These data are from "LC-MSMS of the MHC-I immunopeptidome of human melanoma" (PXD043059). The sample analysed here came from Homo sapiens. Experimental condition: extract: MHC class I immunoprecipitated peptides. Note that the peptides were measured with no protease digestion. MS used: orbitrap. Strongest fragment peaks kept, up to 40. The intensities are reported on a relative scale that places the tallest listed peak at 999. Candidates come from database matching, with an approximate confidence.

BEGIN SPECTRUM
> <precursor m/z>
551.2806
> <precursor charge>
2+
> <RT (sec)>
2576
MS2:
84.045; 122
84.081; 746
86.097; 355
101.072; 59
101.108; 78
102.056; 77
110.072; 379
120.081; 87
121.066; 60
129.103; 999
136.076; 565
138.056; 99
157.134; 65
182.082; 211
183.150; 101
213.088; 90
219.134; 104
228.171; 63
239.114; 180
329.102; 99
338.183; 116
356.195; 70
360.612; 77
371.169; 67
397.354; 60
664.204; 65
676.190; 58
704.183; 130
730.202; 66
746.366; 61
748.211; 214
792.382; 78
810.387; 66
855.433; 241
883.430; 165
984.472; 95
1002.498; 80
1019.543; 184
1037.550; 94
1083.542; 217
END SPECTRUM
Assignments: y2 +TV 219.134, y3 +H 356.195, b2 +KV 228.171, b6 746.366, b7 +H 883.430, b8 +T 984.472, y3-H2O 338.183, y7-CH4SO 810.387, a1 101.108, a7 855.433, K-NH3 immonium 84.081, H immonium 110.072
Candidates: {"KVNWM(+15.99)AHTV": "99%"}
Elemental formula: C49H76N14O13S; Error: +2.7 ppm; Backbone bonds with an ion: 4 of 8; Organism: Homo sapiens